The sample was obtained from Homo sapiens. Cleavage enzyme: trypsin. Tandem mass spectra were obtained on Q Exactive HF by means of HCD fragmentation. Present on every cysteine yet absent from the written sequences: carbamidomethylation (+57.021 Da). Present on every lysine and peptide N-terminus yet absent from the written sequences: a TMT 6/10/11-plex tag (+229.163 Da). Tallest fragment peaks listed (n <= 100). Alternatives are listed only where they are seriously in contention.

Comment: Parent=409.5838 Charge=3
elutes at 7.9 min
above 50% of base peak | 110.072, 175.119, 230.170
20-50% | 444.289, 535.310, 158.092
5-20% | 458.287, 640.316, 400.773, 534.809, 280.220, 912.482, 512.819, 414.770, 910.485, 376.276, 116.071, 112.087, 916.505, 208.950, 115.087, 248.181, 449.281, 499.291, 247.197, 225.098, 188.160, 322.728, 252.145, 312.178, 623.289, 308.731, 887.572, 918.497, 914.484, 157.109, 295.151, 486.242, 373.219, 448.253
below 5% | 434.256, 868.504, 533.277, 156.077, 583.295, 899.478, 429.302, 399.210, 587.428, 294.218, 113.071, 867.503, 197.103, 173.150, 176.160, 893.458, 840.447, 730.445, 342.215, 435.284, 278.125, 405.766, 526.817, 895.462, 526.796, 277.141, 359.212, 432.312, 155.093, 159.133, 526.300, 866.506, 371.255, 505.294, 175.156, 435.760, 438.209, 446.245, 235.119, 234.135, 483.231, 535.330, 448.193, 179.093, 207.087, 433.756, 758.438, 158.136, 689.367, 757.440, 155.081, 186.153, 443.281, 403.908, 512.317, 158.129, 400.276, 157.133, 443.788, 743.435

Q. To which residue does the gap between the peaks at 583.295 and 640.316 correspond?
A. Between the peaks lies a gap of 57.021, matching glycine (G), for which the residue mass is 57.021.

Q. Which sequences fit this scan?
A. KGPSSHR
P(correct): 99%

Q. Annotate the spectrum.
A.
110.072 H immonium
112.087 R-NH3 immonium
157.109 y1-H2O
158.092 y1-NH3
175.119 y1
230.170 intact tag
294.218 b1++
295.151 y2-NH3
312.178 y2
322.728 b2++
371.255 b3++
399.210 y3
403.908 precursor-NH3+++
405.766 b4-H2O++
414.770 b4++
449.281 b5-H2O++
458.287 b5++
486.242 y4
526.817 b6++
583.295 y5
587.428 b1
623.289 y6-NH3
640.316 y6

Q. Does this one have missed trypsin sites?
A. Uncut after K1; total 1.

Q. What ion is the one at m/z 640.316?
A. What appears at m/z 640.316 is y6, namely the last 6 residues (GPSSHR), charge 1+.

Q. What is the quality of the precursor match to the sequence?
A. Theoretical m/z 409.5838; mass error -0.1 ppm.